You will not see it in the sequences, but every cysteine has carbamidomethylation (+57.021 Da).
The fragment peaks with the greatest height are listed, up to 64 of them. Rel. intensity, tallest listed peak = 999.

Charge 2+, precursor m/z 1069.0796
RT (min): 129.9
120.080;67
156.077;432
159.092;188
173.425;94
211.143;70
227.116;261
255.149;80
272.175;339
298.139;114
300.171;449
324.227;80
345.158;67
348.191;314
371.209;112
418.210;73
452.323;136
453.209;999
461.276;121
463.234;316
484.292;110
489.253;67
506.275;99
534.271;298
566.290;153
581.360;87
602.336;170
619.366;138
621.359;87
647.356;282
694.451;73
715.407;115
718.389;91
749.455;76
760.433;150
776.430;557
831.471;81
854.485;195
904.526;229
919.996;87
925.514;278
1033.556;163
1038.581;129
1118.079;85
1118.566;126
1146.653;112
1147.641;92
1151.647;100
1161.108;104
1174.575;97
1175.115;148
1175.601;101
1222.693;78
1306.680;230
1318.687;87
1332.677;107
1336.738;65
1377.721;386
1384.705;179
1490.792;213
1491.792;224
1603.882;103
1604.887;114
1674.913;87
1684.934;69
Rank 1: WLYALLACLEKPLLPEAH
Match confidence: 99%
Mods: only the fixed ones | Explained intensity: 69% | From protein: Gem-associated protein 2 (GEMIN2, O14893) | Protein's organism: Homo sapiens | Measured neutral mass: 2136.145 Da | Specificity: one end was not made by the enzyme
Explained peaks:
- 156.08: y1 +H
- 227.12: y2 +A
- 453.21: y4 +PE
- 566.29: y5 +L
- 776.43: y7 +PL
- 904.53: y8 +K
- 1033.56: y9 +E
- 1146.65: y10 +L
- 1306.68: y11 +C
- 1377.72: y12 +A
- 1490.79: y13 +L
- 1603.88: y14 +L
- 1674.91: y15 +A
- 300.17: b2 +WL
- 463.23: b3 +Y
- 534.27: b4 +A
- 647.36: b5 +L
- 760.43: b6 +L
- 831.47: b7 +A
- 1684.93: b14
- 272.18: a2
- 506.28: a4
- 211.14: internal PL
- 298.14: internal PEA
- 324.23: internal PLL
- 345.16: internal LAC
- 348.19: internal LYA
- 452.32: internal KPLL
- 461.28: internal LYAL
- 621.36: internal PLLPEA
- 159.09: W immonium
- 1491.79: y13+i
- 1604.89: y14+i

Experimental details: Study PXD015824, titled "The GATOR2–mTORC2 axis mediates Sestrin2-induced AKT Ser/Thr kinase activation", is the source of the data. Taxon: Homo sapiens. The digest was prepared with trypsin. Instrument used: Orbitrap Fusion. Fragmentation used: HCD.